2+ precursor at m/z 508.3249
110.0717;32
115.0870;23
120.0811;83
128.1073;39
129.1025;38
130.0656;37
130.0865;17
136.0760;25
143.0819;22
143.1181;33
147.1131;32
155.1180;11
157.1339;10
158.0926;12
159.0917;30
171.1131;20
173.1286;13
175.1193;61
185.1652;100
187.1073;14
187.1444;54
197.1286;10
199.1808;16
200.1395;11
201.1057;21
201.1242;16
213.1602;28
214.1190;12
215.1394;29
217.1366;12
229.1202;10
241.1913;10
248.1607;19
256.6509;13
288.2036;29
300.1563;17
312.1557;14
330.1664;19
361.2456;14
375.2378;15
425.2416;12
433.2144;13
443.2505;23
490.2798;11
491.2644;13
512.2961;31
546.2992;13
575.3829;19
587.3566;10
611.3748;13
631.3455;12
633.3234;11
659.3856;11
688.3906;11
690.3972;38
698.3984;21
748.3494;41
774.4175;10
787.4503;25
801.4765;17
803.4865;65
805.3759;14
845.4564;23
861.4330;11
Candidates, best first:
1. VIIDTLITK, probability 99%
Mods: none
Molecular formula: C47H86N10O14
Share of listed intensity explained: 26%
Protein: Transcription intermediary factor 1-alpha (TRIM24, O15164)
Position in protein: 268-276
Organism: Homo sapiens
Assigned peaks:
147.1131  y1
248.1607  y2
361.2456  y3
575.3829  y5
803.4865  y7
213.1602  b2
129.1025  y1-H2O
130.0865  y1-NH3
185.1652  a2
312.1557  int. IDT-H2O
330.1664  int. IDT
443.2505  int. IIDT

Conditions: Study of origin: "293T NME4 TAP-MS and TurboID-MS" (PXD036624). Sample organism: Homo sapiens. Proteins were proteolysed with trypsin. Fragmentation by HCD; spectra measured on Q Exactive HF.